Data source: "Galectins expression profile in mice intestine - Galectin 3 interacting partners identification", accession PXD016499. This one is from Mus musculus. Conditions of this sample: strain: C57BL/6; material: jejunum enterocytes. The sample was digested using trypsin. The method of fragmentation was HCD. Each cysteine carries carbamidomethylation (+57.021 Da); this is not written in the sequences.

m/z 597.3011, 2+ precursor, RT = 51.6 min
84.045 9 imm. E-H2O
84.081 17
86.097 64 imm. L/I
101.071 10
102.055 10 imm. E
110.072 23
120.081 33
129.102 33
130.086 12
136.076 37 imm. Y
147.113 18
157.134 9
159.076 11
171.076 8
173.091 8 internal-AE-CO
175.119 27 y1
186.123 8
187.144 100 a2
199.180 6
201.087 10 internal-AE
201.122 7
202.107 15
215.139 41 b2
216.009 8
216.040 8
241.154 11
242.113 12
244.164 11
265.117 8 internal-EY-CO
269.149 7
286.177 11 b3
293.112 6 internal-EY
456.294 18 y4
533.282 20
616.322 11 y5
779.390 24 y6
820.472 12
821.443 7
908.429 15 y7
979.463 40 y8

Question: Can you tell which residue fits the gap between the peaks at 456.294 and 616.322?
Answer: Observed difference: 160.028. Matching residue: cysteine (C) with carbamidomethylation. Residue mass: 160.031.

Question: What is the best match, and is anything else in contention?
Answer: TLAEYCPALR
Assignment confidence: confident, 99%

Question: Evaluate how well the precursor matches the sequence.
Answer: m/z calculated: 597.3028. Resulting error: -2.8 ppm.

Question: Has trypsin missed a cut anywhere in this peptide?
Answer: No missed sites.

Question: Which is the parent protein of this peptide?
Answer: F-box/LRR-repeat protein 15 (Fbxl15, Q91W61), residues 239 to 248.

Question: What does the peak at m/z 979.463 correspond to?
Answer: Assignment for m/z 979.463: y8, i.e. the last 8 residues (AEYCPALR), charge 1+.